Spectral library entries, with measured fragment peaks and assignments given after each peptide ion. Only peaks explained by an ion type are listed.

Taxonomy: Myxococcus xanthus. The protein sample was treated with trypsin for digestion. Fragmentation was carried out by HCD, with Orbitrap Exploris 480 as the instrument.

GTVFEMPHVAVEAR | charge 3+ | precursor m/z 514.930
376.188	16	internal VFE
391.219	40	y(7)(2+)
439.746	100	y(8)(2+)
505.261	51	y(9)(2+)
509.251	11	precursor-17(3+)
560.786	16	y(10)-18(2+)
569.792	26	y(10)(2+)
643.321	72	y(11)(2+)
644.370	48	y(6)
781.435	19	y(7)
878.483	82	y(8)
1009.526	12	y(9)
Probability correct: 99%

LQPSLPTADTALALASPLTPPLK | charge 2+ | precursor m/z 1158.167
280.166	27	internal PSL-18
298.176	20	internal PSL
385.174	7	internal PTAD
454.301	64	y(4)
521.308	11	b(5)-18
539.324	22	b(5)
555.348	7	y(5)
765.491	24	y(7)
852.521	24	y(8)
889.018	9	y(18)(2+)
889.518	15	y(18)(2+) isotope
923.559	23	y(9)
1029.089	9	y(21)-17(2+)
1036.646	17	y(10)
1037.604	58	y(21)(2+)
1095.580	4	b(11)
1107.674	25	y(11)
1220.758	16	y(12)
1291.820	10	y(13)
1392.842	11	y(14)
1507.887	11	y(15)
1508.882	12	y(15) isotope
1578.890	7	y(16)
1777.015	100	y(18)
2074.157	8	y(21)
Probability correct: 99%

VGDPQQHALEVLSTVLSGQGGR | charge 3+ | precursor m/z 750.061
272.127	5	b(3)
289.161	7	y(3)
413.239	6	internal ALEV
417.215	6	y(4)
473.738	5	b(9)(2+)
474.241	55	y(5)
538.261	70	b(10)(2+)
561.273	73	y(6)
587.796	60	b(11)(2+)
644.339	31	b(12)(2+)
657.341	5	y(7)-17
674.357	100	y(7)
678.848	8	b(13)-18(2+)
679.352	8	b(13)-17(2+)
687.858	5	b(13)(2+)
729.379	10	b(14)-18(2+)
729.868	5	b(14)-17(2+)
738.373	5	b(14)(2+)
773.427	35	y(8)
778.906	7	b(15)-18(2+)
833.400	4	b(8)
874.476	23	y(9)
943.498	4	y(10)-18
946.481	8	b(9)
961.506	49	y(10)
1074.585	12	y(11)
1075.525	38	b(10)
1174.588	26	b(11)
1287.672	10	b(12)
Probability correct: 99%